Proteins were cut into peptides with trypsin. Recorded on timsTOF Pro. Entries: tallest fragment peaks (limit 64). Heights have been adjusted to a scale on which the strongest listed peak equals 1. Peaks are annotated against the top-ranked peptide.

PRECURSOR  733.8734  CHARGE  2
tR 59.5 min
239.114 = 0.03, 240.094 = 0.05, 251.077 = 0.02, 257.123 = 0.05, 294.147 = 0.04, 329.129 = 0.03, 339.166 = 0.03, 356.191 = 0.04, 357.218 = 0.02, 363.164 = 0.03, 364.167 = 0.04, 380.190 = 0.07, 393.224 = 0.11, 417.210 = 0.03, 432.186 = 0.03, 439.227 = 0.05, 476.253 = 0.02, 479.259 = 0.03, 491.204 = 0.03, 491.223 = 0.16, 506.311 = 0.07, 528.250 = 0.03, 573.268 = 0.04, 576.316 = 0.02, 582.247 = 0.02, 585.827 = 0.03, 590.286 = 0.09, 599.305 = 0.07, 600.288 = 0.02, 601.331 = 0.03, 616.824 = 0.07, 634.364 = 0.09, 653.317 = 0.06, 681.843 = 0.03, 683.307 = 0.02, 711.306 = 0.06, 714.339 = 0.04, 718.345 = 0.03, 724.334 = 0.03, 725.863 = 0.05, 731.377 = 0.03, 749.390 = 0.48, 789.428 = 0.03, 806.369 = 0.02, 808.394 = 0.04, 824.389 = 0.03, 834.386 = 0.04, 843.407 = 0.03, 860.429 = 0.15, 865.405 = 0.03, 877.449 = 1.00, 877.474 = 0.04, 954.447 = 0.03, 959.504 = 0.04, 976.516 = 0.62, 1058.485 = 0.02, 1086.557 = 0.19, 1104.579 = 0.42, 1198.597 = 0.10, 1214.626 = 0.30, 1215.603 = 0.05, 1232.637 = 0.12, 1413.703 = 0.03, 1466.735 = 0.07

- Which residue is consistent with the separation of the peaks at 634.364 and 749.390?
  The separation is 115.026, consistent with aspartate (D) at residue mass 115.027.

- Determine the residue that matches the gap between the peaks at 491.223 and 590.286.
  That is a gap of 99.063, so it matches valine (V) (residue mass 99.068).

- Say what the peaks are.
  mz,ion
877.449,y7
976.516,y8
749.390,y6
1104.579,y9
1214.626,y10-H2O
1086.557,y9-H2O
491.223,b4
860.429,y7-NH3
1232.637,y10
393.224,y3
590.286,b5
634.364,y5
1466.735,prec
616.824,y10 2+
506.311,y4
439.227,y7 2+
1215.603,y10-NH3
257.123,int QQ
573.268,b5-NH3
959.504,y8-NH3
356.191,int QQV
718.345,b6
363.164,b3
731.377,y6-H2O
681.843,y11-NH3 2+

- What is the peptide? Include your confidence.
  SFQQVQDQLFAR (almost certain, 99%)